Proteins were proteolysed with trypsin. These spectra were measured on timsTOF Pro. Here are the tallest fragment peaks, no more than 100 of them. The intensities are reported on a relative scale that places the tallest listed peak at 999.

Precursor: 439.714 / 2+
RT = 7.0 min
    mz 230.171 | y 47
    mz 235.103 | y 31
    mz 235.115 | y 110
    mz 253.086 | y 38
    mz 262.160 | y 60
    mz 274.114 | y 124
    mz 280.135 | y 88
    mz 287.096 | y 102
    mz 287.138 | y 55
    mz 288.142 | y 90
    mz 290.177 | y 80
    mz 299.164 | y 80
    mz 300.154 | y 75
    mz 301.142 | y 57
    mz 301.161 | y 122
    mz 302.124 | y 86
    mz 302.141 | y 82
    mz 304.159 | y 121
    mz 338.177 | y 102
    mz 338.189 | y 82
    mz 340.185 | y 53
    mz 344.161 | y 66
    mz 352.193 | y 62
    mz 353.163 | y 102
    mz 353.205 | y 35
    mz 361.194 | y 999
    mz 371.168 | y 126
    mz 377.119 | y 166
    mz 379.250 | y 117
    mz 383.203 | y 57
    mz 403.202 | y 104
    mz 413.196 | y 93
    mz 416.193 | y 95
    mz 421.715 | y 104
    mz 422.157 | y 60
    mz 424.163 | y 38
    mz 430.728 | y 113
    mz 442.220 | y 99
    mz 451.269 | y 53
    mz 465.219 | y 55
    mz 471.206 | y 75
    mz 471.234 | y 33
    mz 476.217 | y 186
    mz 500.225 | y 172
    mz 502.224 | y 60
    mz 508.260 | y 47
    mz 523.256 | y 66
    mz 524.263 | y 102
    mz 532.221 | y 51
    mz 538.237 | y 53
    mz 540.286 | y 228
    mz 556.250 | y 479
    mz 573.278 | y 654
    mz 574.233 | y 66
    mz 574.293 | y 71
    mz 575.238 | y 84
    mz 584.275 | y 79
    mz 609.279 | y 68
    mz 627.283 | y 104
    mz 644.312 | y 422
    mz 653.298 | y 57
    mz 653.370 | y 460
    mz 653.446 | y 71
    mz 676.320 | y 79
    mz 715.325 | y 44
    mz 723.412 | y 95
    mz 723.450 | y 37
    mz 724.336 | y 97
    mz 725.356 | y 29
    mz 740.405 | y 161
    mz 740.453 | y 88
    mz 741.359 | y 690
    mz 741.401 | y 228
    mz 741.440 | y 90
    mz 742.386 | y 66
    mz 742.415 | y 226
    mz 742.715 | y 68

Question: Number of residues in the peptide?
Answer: Residue count: 7.

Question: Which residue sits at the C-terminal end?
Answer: Arginine, symbol R.

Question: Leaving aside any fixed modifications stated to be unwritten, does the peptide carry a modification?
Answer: No modifications to list.

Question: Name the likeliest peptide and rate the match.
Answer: HPAPDWR (very strong, 99%)

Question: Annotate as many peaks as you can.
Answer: 235.115 -> b2, 287.138 -> y4²⁺, 288.142 -> b3-H2O, 344.161 -> y2-NH3, 361.194 -> y2, 403.202 -> b4, 476.217 -> y3, 500.225 -> b5-H2O, 556.250 -> y4-NH3, 573.278 -> y4, 627.283 -> y5-NH3, 644.312 -> y5, 724.336 -> y6-NH3, 741.359 -> y6

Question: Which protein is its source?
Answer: Peptidase S1 domain-containing protein (LOC116063306, A0A8C9Z2W3, Sander lucioperca), residues 126 to 132.

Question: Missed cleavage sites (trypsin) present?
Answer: No missed sites.

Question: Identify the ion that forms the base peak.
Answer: mz=361.194; ion=y2; description=the last 2 residues (WR), charge 1+